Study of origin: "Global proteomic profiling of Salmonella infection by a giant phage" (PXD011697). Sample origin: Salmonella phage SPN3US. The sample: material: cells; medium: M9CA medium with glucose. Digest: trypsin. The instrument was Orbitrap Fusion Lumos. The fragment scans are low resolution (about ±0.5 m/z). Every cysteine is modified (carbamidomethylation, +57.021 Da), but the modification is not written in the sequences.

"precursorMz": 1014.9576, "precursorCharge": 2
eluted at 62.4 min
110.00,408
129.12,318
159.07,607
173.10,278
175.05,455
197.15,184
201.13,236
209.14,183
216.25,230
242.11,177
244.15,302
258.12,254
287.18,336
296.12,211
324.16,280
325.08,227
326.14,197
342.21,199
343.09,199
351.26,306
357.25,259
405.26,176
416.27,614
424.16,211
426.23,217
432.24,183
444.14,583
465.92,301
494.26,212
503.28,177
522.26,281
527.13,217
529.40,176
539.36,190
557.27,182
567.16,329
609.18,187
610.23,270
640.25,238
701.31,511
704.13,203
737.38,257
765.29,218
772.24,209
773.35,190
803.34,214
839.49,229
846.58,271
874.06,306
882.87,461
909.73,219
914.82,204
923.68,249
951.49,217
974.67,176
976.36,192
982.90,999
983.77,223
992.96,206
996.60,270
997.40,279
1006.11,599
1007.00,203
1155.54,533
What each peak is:
y3	351.26
y4	465.92
y5	567.16
y6	704.13
y11(2+)	701.31
y15(2+)	914.82
b2	201.13
b3	258.12
b4	444.14
b5	557.27
b7	765.29
b8	951.49
y1-H2O	129.12
b4-H2O	426.23
b5-H2O	539.36
b6-H2O	610.23
a2	173.10
a7	737.38
prec-H2O(2+)	1006.11
immonium H	110.00
immonium W	159.07
Sequences that fit:
- TVGWIAHWNEMHTDGM(+15.99)K, 0.70
- TVGWIAHWNEMHSEGM(+15.99)K, 0.25
The evidence is split between these peptides.